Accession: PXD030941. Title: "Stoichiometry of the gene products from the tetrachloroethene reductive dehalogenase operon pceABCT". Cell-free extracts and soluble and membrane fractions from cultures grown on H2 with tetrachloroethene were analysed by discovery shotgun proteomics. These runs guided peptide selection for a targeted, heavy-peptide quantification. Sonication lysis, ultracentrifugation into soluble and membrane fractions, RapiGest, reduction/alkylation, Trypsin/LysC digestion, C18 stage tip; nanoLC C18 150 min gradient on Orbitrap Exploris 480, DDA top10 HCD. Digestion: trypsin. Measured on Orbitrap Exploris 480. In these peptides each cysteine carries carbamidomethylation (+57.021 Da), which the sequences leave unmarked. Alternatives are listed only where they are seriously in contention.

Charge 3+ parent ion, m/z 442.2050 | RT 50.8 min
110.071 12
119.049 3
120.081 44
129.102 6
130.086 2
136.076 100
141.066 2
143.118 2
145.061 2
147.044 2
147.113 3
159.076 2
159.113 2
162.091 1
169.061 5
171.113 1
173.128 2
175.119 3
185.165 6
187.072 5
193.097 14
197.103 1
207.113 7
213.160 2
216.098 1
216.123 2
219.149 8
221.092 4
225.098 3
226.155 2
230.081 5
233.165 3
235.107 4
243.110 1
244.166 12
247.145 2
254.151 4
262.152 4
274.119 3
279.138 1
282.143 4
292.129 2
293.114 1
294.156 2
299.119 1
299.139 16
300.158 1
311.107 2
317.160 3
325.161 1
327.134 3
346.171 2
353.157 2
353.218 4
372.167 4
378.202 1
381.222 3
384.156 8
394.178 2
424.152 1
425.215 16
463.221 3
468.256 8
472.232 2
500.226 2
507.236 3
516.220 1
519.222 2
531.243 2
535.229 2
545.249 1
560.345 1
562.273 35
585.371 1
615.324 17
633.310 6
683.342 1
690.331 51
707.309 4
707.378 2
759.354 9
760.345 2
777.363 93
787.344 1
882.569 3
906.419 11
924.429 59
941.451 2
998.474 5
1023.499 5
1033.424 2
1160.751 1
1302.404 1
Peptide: YYGYYFSHPK (prob. 99%)
Modified residues: none | Elemental formula: C67H81N13O16 | Calculated mass: 1323.5924 Da | Precursor mass error: +0.6 ppm | Share of listed intensity explained: 48% | Neutral mass: 1323.593 Da
Assigned peaks:
H immonium	110.071
F immonium	120.081
y1-18	129.102
y1-17	130.086
Y immonium	136.076
y1	147.113
int. YG-28	193.097
int. SH-28	197.103
int. FS-28	207.113
int. YG	221.092
int. SH	225.098
y2-18	226.155
int. FS	235.107
y2	244.166
a2	299.139
b2	327.134
int. FSH	372.167
y3	381.222
b3	384.156
y4	468.256
int. YFSH	535.229
y5	615.324
y7-17	924.429
y7	941.451
y8	998.474
Probably mixed in: EGLVFSGAHYSR [z=3] - y1 175.119, b2 187.072, y2 262.152, b3 300.158, y3 425.215, y4 562.273, y5 633.310, y6 690.331, y7 777.363, y9 1023.499